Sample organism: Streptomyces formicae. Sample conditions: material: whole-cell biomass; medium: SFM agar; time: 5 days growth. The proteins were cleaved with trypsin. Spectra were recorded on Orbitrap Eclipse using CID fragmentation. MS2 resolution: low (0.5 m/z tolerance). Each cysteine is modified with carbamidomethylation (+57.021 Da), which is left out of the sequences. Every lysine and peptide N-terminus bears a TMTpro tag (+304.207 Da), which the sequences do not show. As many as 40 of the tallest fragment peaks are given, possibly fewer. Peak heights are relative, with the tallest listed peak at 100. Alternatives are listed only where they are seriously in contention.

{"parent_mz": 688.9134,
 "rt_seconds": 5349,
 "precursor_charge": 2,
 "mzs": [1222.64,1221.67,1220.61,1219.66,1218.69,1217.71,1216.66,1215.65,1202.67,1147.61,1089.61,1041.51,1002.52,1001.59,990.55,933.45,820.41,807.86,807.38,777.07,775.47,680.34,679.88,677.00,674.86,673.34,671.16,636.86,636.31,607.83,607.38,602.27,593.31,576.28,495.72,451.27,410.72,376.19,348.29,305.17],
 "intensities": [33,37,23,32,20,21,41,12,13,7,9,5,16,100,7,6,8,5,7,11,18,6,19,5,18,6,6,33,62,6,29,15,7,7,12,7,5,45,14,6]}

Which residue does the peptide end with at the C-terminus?
Arginine, written R.

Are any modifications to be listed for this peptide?
None.

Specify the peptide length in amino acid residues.
Residue count: 10.

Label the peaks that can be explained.
775.47	y7
1001.59	y9
376.19	b1
602.27	b3
673.34	b4
820.41	b5
933.45	b6
990.55	b7
1089.61	b8
1202.67	b9
348.29	a1
679.88	prec-H2O(2+)
1002.52	y9 isotope

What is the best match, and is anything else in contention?
APEAFLGVLR, 99%

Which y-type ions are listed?
y7 and y9.

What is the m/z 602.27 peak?
Identity of m/z 602.27: b3 - the first 3 residues (APE), charge 1+.